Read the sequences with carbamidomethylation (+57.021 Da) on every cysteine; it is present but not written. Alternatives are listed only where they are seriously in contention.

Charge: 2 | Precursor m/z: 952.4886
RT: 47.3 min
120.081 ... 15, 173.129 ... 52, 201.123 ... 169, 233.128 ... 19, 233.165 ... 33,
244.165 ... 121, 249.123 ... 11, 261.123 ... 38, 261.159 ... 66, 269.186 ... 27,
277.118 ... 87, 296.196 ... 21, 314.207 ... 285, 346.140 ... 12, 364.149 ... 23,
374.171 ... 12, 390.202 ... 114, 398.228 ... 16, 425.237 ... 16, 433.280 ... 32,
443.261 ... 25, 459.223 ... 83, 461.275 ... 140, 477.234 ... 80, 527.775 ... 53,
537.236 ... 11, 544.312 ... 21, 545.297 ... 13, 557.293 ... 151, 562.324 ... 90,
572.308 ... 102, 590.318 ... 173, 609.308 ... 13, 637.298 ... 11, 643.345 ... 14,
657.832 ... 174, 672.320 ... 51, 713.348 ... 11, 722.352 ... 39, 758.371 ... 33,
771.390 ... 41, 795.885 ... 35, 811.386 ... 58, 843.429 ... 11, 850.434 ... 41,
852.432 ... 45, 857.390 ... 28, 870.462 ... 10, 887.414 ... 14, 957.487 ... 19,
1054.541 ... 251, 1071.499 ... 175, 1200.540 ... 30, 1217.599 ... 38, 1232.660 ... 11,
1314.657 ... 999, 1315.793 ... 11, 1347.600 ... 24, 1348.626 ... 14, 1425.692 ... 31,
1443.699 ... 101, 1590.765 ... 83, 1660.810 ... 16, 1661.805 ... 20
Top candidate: SIIFEPYPSVVDPTDPK (99%)
PTMs: none | Molecular formula: C89H134N18O28 | Calculated monoisotopic mass: 1902.9615 Da | Mass error: +0.6 ppm | Backbone bonds with an ion: 12 of 16 | Observed mass: 1902.963 Da | Residues whose order the peaks leave open: S1-I2, P13-D15, P16-K17
Explained peaks: 120.081 = imm. F | 173.129 = a2 | 201.123 = b2 | 233.128 = PY-CO internal | 233.165 = IF-CO internal | 244.165 = y2 | 249.123 = FE-CO internal | 261.123 = PY internal | 261.159 = IF internal | 277.118 = FE internal | 296.196 = b3-H2O | 314.207 = b3 | 374.171 = FEP internal | 390.202 = IFE internal | 433.280 = a4 | 443.261 = b4-H2O | 461.275 = b4 | 527.775 = y10++ | 537.236 = FEPY internal | 557.293 = y5 | 562.324 = a5 | 572.308 = b5-H2O | 590.318 = b5 | 609.308 = y11++ | 643.345 = PYPSVV internal | 657.832 = y12++ | 672.320 = y6 | 713.348 = y13-H2O++ | 722.352 = y13++ | 771.390 = y7 | 795.885 = y14++ | 843.429 = y15-H2O++ | 850.434 = b7 | 852.432 = y15++ | 870.462 = y8 | 957.487 = y9 | 1054.541 = y10 | 1217.599 = y11 | 1232.660 = b11 | 1314.657 = y12 | 1425.692 = y13-H2O | 1443.699 = y13 | 1590.765 = y14 | 1660.810 = b15 | 1661.805 = b15 13C

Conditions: Fragmentation type: HCD. Source: synthetic peptides.